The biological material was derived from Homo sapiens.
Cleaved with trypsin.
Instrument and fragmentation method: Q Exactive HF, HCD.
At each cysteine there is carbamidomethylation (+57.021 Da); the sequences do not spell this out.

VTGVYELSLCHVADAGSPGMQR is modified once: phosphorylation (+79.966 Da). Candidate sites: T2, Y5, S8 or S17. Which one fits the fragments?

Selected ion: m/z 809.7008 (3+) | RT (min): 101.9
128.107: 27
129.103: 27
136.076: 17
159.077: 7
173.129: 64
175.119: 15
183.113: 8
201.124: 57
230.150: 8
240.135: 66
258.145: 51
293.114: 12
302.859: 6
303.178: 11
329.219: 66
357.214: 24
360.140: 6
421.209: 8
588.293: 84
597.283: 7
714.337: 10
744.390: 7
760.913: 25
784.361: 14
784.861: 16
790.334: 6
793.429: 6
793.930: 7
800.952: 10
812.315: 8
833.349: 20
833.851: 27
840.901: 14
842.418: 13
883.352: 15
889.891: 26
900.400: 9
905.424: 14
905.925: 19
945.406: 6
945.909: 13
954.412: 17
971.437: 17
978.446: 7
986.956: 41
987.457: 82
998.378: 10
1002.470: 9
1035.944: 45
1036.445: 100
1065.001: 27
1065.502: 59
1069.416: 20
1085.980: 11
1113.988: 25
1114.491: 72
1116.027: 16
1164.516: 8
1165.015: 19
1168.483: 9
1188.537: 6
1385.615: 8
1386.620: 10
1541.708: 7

A fit to y8 at 883.352, y9 at 998.378 and y10 at 1069.416 is obtained with S17 and not with S8. Putting the modification on S17 matches y15²⁺ at 833.349, y16²⁺ at 889.891 and y10 at 1069.416; putting it on Y5 does not. The ion evidence from b2 at 201.124, b3 at 258.145 and y18²⁺ at 1035.944 matches a modified S17 and not a modification on T2. The modified residue is S17: VTGVYELSLCHVADAGS(+79.97)PGMQR.

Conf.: 0.99
Peak assignments: 136.076: Imm-Y, 159.077: internal TG, 173.129: a2, 175.119: y1, 183.113: b2-H2O, 201.124: b2, 230.150: a3, 240.135: b3-H2O, 258.145: b3, 293.114: internal YE, 303.178: y2, 329.219: a4, 357.214: b4, 421.209: internal TGVY, 588.293: y5, 714.337: y7-H3PO4, 744.390: b7-H2O, 784.361: y15-H3PO4²⁺, 784.861: y15-H3PO4²⁺+i, 812.315: y7, 833.349: y15²⁺, 833.851: y15²⁺+i, 840.901: y16-H3PO4²⁺, 883.352: y8, 889.891: y16²⁺, 900.400: y9-H3PO4, 905.424: y17-H3PO4²⁺, 905.925: y17-H3PO4²⁺+i, 945.406: y17-H2O²⁺, 945.909: y17-H2O²⁺+i, 954.412: y17²⁺, 971.437: y10-H3PO4, 986.956: y18-H3PO4²⁺, 987.457: y18-H3PO4²⁺+i, 998.378: y9, 1035.944: y18²⁺, 1036.445: y18²⁺+i, 1065.001: y20-H3PO4²⁺, 1065.502: y20-H3PO4²⁺+i, 1069.416: y10, 1113.988: y20²⁺, 1164.516: y21²⁺, 1165.015: y21²⁺+i, 1168.483: y11